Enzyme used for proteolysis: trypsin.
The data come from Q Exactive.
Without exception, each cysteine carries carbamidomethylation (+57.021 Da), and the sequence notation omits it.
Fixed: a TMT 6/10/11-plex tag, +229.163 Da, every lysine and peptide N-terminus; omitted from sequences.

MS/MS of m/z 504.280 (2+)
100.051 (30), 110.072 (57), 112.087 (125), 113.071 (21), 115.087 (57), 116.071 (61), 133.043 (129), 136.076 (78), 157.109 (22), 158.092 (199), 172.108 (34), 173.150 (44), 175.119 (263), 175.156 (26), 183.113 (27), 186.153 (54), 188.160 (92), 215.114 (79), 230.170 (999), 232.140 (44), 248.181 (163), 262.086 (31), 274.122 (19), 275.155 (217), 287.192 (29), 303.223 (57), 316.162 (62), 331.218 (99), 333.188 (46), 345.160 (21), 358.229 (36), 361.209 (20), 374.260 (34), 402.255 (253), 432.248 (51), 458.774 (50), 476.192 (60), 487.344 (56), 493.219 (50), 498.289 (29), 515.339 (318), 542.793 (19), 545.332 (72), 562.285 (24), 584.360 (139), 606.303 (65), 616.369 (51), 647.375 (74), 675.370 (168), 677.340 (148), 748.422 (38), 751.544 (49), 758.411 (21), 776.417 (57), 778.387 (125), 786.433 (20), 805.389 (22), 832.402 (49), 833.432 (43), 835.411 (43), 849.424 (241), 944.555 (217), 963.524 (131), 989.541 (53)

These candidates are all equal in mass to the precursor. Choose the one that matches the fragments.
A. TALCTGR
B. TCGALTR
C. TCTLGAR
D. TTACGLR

A (TALCTGR). The number of matched b and y ions is 12 for A, 4 for B, 4 for C and 4 for D.

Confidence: very high
Fragment ions: y1 = 175.119, y2 = 232.140, y3 = 333.188, y4 = 493.219, y5 = 606.303, y6 = 677.340, b1 = 331.218, b2 = 402.255, b3 = 515.339, b4 = 675.370, b5 = 776.417, b6 = 833.432, y1-H2O = 157.109, y1-NH3 = 158.092, y2-NH3 = 215.114, y3-NH3 = 316.162, y4-NH3 = 476.192, b5-H2O = 758.411, a1 = 303.223, a2 = 374.260, a3 = 487.344, a4 = 647.375, a5 = 748.422, internal ALC = 345.160, R-NH3 immonium = 112.087, C(cam) immonium = 133.043, whole tag = 230.170